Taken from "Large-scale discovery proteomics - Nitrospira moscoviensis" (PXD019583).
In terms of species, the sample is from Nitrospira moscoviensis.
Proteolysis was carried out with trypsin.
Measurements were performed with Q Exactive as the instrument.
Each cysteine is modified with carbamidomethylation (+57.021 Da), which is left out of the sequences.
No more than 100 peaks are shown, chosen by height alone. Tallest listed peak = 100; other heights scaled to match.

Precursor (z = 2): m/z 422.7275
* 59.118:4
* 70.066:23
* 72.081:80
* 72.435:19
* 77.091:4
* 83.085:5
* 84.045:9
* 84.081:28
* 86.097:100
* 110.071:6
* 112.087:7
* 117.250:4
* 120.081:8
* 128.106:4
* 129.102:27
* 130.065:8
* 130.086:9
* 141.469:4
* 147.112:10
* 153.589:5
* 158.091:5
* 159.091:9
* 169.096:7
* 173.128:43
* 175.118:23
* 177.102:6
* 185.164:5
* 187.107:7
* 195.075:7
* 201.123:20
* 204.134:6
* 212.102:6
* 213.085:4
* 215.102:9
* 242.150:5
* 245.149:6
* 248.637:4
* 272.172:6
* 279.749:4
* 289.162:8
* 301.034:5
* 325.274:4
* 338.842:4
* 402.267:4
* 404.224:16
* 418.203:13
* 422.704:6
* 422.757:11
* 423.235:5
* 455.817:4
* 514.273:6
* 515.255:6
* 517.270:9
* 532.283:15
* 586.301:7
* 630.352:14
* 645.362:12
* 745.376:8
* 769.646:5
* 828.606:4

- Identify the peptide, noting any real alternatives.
    VDLVENR [0.99]

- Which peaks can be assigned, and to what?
  175.118  y1
289.162  y2
418.203  y3
517.270  y4
630.352  y5
745.376  y6
215.102  b2
158.091  y1-NH3
187.107  a2
72.081  imm(V)
84.045  imm(E-H2O)
86.097  imm(L/I)
112.087  imm(R-NH3)

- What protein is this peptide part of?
  Argininosuccinate synthase (argG, A0A0K2G8A9), residues 260 to 266.

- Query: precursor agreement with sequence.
  Against the calculated m/z of 422.7298, the error is -5.4 ppm.

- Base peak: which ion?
  Peak at m/z 86.097, assigned imm(L/I): the immonium ion of leucine or isoleucine.